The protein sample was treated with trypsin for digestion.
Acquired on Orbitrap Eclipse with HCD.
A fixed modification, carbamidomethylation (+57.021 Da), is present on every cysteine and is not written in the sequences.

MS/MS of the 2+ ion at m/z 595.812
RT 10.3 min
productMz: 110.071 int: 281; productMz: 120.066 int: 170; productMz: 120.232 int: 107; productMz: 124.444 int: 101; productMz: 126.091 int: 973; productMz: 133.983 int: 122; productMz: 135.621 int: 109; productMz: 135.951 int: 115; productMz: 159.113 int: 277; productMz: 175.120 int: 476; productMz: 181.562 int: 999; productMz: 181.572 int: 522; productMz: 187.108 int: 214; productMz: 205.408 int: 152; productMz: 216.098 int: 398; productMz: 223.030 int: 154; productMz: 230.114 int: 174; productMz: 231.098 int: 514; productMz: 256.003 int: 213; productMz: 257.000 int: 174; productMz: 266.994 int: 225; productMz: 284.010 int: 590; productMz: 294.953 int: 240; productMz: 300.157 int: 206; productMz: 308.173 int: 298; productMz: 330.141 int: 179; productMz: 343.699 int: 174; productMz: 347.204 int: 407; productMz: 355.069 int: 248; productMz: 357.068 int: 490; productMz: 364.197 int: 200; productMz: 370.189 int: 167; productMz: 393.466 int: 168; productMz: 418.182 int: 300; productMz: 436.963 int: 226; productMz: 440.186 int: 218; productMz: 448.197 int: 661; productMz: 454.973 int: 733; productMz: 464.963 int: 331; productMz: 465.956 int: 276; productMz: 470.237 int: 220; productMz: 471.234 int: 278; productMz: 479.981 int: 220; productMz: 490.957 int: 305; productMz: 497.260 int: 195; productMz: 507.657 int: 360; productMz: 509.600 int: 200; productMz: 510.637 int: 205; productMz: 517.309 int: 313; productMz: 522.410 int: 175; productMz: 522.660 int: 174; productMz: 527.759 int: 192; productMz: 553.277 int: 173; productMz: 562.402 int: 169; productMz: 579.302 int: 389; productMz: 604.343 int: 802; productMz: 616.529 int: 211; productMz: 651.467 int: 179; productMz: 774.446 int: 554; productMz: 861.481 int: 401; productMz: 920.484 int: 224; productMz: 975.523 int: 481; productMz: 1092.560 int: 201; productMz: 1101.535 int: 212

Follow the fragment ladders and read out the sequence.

Precursor record: m/z 595.812 | charge 2+ | neutral mass 1189.609 Da.

y ladder as read from the C-terminus, with water plus a proton (19.018) as the base:
y1 175.120: +156.102 = R
y3 347.204: +172.084 = perhaps A + T (order unknown)
y(n) 517.309: +170.105 = perhaps A + V, or G + L/I (order unknown)
y(n) 604.343: +87.034 = S
y(n) 774.446: +170.103 = perhaps A + V, or G + L/I (order unknown)
y(n) 861.481: +87.035 = S
y(n) 975.523: +114.042 = N
Between the last y ion and the whole peptide (MH+): 215.09 = perhaps N + T, or Q + S (order unknown)

Beginning at a proton (1.007), read the b ions from the N-terminus:
b2 216.098: +215.091 = perhaps N + T, or Q + S (order unknown)
b3 330.141: +114.043 = N

The steps fix [215.091 Da]NS[170.103 Da]S[170.105 Da][172.084 Da]R, where a mass stands for residues that they leave open.

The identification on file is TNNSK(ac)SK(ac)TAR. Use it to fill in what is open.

215.091: TN, 215.091 by calculation
170.103: K(ac), 170.106 by calculation
170.105: K(ac), 170.106 by calculation
172.084: TA, 172.085 by calculation
Whole peptide: calculated 1189.605 Da, measured 1189.609.

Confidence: 90%
Explained peaks: imm K(ac)-NH3 126.091, y1 175.120, b2 216.098, b3 330.141, y3 347.204, y4 517.309, y5 604.343, y6 774.446, y7 861.481, y8 975.523